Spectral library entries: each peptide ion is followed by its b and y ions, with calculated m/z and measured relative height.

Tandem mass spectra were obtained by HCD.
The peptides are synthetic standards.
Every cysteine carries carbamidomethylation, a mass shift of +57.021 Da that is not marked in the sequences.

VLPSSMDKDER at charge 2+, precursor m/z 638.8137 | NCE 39
175.12	100	y1
304.16	94	y2
419.19	22	y3
484.21	5	y8++
532.74	14	y9++
547.28	20	y4
662.31	18	y5
793.35	5	y6
880.38	29	y7
967.41	44	y8
1064.47	36	y9

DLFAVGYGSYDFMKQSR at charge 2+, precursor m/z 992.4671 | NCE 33
175.12	5	y1
229.12	48	b2
262.15	8	y2
376.19	100	b3
390.21	13	y3
447.22	66	b4
518.30	19	y4
537.76	2	y8++
546.29	6	b5
581.27	4	y9++
603.31	7	b6
609.78	9	y10++
649.35	10	y5
691.31	9	y11++
719.82	25	y12++
766.38	2	b7
769.36	15	y13++
796.41	43	y6
804.88	10	y14++
878.41	7	y15++
911.44	15	y7
934.95	1	y16++
1074.50	14	y8
1161.54	17	y9
1218.56	57	y10
1381.62	21	y11
1438.64	85	y12
1537.71	18	y13
1608.75	6	y14

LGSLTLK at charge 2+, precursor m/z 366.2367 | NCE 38
147.11	100	y1
171.11	36	b2
258.14	36	b3
260.20	97	y2
361.24	79	y3
371.23	4	b4
472.28	7	b5
474.33	16	y4
561.36	23	y5
618.38	74	y6

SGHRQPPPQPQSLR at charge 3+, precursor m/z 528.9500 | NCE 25
145.06	1	b2
175.12	1	y1
282.12	3	b3
283.64	8	b5++
300.68	22	y5++
332.17	25	b6++
375.24	2	y3
380.70	46	b7++
413.23	2	y7++
429.22	14	b8++
461.76	6	y8++
493.25	100	b9++
503.29	2	y4
510.29	23	y9++
566.28	25	b5
600.35	95	y5
605.81	1	b11++
649.32	1	b12++
652.37	6	y11++
663.33	3	b6
705.87	1	b13++
720.89	1	y12++
728.40	6	y6
760.38	1	b7
825.46	25	y7
922.51	10	y8
985.50	10	b9
1019.56	1	y9

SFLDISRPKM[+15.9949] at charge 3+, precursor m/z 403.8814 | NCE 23
166.05	2	y1
235.11	11	b2
294.15	1	y2
317.67	1	y5++
348.19	1	b3
374.21	8	y6++
391.20	2	y3
431.73	18	y7++
463.22	1	b4
488.27	100	y8++
547.30	1	y4
561.80	9	y9++
634.33	5	y5
747.42	3	y6
862.45	3	y7
975.53	1	y8

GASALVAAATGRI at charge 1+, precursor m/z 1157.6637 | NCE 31
287.14	25	b4
400.22	54	b5
499.29	42	b6
570.32	36	b7
588.35	19	y6
641.36	54	b8
712.40	22	b9
1026.57	100	b12

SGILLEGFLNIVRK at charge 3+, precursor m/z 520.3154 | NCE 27
145.06	3	b2
147.11	3	y1
258.14	28	b3
371.23	7	b4
402.28	2	y3
473.80	14	y8++
484.31	2	b5
538.32	33	y9++
594.86	69	y10++
629.41	6	y5
651.40	100	y11++
707.94	10	y12++
736.45	10	y13++
742.49	4	y6
946.58	7	y8
1075.63	5	y9

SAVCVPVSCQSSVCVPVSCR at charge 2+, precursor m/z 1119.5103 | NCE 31
159.08	7	b2
175.12	5	y1
258.14	15	b3
335.15	4	y2
418.18	32	b4
422.18	15	y3
517.24	14	b5
521.25	2	y4
614.30	3	b6
618.30	100	y5
713.37	2	b7
717.37	10	y6
763.33	1	y13++
800.40	1	b8
861.39	27	y15++
877.40	25	y7
910.93	6	y16++
960.43	1	b9
976.47	7	y8
1063.50	10	y9
1088.49	2	b10
1150.53	14	y10
1175.52	1	b11
1278.59	7	y11
1361.62	1	b13
1438.62	10	y12
1525.66	21	y13
1624.72	3	y14
1721.78	84	y15
1820.85	4	y16

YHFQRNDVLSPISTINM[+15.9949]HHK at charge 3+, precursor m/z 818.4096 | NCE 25
147.11	8	y1
284.17	11	y2
301.13	27	b2
421.23	6	y3
448.20	8	b3
448.72	8	y7++
481.22	45	b7++
492.24	10	y8++
530.75	47	b8++
587.29	60	b9++
597.31	100	y10++
630.81	80	b10++
640.82	36	y11++
679.34	24	b11++
682.31	21	y5
735.88	34	b12++
746.90	6	y13++
779.39	8	b13++
795.39	11	y6
829.92	6	b14++
886.46	6	b15++
896.44	17	y7
961.43	9	b7
983.47	45	y8
1003.52	12	y17++
1017.00	6	b17++
1060.50	15	b8
1077.05	19	y18++
1085.53	13	b18++
1096.56	8	y9
1154.06	12	b19++
1173.58	26	b9
1193.61	48	y10
1260.61	51	b10
1280.64	26	y11

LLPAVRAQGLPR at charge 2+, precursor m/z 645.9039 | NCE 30
175.12	38	y1
227.18	23	b2
272.17	18	y2
532.82	100	y10++
570.34	5	y5
589.36	13	y11++
641.37	25	y6
650.43	14	b6
1019.64	31	b10
1064.63	14	y10
1116.69	8	b11

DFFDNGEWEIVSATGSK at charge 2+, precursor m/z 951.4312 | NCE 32
147.11	36	y1
263.10	80	b2
291.17	31	y3
392.21	42	y4
410.17	16	b3
463.25	32	y5
525.20	8	b4
550.28	100	y6
649.35	72	y7
696.26	9	b6
762.44	50	y8
891.48	50	y9
1077.56	73	y10
1206.60	17	y11
1263.62	41	y12
1377.66	12	y13
1492.69	17	y14

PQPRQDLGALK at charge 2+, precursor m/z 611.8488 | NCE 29
147.11	79	y1
226.12	77	b2
260.20	46	y2
331.23	7	y3
388.26	7	y4
418.22	4	b7++
446.74	8	b8++
482.25	72	b9++
499.29	31	y9++
501.34	57	y5
538.80	17	b10++
563.32	9	y10++
722.36	78	b6
835.44	6	b7
892.46	15	b8
963.50	100	b9
997.58	80	y9
1076.58	69	b10